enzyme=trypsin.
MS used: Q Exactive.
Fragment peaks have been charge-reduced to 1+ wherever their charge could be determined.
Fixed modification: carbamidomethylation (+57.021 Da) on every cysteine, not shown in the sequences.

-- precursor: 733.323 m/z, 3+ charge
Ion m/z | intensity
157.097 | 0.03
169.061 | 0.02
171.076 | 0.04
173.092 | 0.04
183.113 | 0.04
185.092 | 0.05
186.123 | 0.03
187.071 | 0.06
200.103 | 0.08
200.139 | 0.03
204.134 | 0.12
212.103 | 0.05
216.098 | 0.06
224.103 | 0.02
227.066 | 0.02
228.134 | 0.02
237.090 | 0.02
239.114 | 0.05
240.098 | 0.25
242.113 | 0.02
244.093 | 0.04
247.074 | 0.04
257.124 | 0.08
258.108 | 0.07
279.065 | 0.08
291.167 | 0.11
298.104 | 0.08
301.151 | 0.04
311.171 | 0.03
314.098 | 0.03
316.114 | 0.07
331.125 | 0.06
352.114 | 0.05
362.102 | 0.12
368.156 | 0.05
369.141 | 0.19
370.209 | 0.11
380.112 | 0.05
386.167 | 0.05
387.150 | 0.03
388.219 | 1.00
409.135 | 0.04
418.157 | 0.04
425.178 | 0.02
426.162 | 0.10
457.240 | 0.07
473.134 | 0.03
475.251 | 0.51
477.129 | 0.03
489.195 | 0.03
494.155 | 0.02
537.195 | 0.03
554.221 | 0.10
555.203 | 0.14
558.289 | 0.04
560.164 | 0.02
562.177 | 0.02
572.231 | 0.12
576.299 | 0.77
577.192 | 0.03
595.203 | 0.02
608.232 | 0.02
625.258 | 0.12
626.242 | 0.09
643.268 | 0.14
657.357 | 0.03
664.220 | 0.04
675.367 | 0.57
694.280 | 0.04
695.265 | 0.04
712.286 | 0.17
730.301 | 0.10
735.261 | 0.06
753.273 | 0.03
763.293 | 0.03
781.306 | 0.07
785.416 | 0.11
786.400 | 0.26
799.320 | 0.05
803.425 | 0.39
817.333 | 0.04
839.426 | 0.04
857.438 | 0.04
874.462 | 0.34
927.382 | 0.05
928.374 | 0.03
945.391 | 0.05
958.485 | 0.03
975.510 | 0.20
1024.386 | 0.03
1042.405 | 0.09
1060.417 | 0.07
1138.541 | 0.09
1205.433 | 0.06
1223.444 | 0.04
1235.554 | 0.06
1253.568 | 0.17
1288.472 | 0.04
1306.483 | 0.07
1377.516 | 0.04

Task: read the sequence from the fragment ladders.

Precursor (3+) at m/z 733.323: neutral mass 2196.947 Da.

Starting from water plus a proton (19.018), the y series reads from the C-terminus:
y2 204.134: +185.116 = a gap consistent with G + K
y3 291.167: +87.033 = S
y4 388.219: +97.052 = P
y5 475.251: +87.032 = S
y6 576.299: +101.048 = T
y7 675.367: +99.068 = V
y8 803.425: +128.058 = Q
y9 874.462: +71.037 = A
y10 975.510: +101.048 = T
y11 1138.541: +163.031 = M(+31.99)
y12 1253.568: +115.027 = D
MH+ minus the last y ion: 944.39 = a gap (residues unknown)

b fragments, read from the N-terminus, starting with one proton (1.007):
b2 257.124: +256.117 = maybe Q + Q
b3 386.167: +129.043 = E
b 572.231: +186.064 = a gap consistent with W, or A + D, or E + G
b 643.268: +71.037 = A
b 730.301: +87.033 = S
b 817.333: +87.032 = S
b 945.391: +128.058 = Q
b 1060.417: +115.026 = D
b 1223.444: +163.027 = M(+31.99)

Together the steps give <gap 256.117>E<gap 186.064>ASSQDM(+31.99)TAQVTSPS<gap 185.116>, with each open stretch written as its mass.

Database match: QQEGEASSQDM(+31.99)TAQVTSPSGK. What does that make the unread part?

Gap 256.117 -> QQ (256.117)
Gap 186.064 -> GE (186.064)
Gap 185.116 -> GK (185.116)
Whole peptide: calculated 2196.944 Da, measured 2196.947.

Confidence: 0.90
Peak assignments: SP-28 internal = 157.10; EG-18 internal = 169.06; TA internal = 173.09; SP internal = 185.09; y2-18 = 186.12; EG internal = 187.07; AQ internal = 200.10; QV-28 internal = 200.14; y2 = 204.13; SQ internal = 216.10; PSG-18 internal = 224.10; QV internal = 228.13; b2-18 = 239.11; b2-17 = 240.10; PSG internal = 242.11; QD internal = 244.09; b2 = 257.12; QE internal = 258.11; DM(+31.99) internal = 279.07; y3 = 291.17; EGE-18 internal = 298.10; TAQ internal = 301.15; EGE internal = 316.11; SQD internal = 331.13; DM(+31.99)T-18 internal = 362.10; b3-18 = 368.16; b3-17 = 369.14; y4-18 = 370.21; DM(+31.99)T internal = 380.11; b3 = 386.17; EGEA internal = 387.15; y4 = 388.22; SSQD internal = 418.16; b4-18 = 425.18; b4-17 = 426.16; y5-18 = 457.24; y5 = 475.25; SQDM(+31.99) internal = 494.16; b5-18 = 554.22; b5-17 = 555.20; y6-18 = 558.29; b5 = 572.23; y6 = 576.30; b6-18 = 625.26; b6-17 = 626.24; b6 = 643.27; y7-18 = 657.36; y7 = 675.37; b7-18 = 712.29; b7 = 730.30; y8-18 = 785.42; y8-17 = 786.40; b8-18 = 799.32; y8 = 803.43; b8 = 817.33; y9-17 = 857.44; y9 = 874.46; b9-18 = 927.38; b9 = 945.39; y10-17 = 958.49; y10 = 975.51; b10-18 = 1042.41; b10 = 1060.42; y11 = 1138.54; b11-18 = 1205.43; b11 = 1223.44; y12-18 = 1235.55; y12 = 1253.57; b12-18 = 1306.48; b13-18 = 1377.52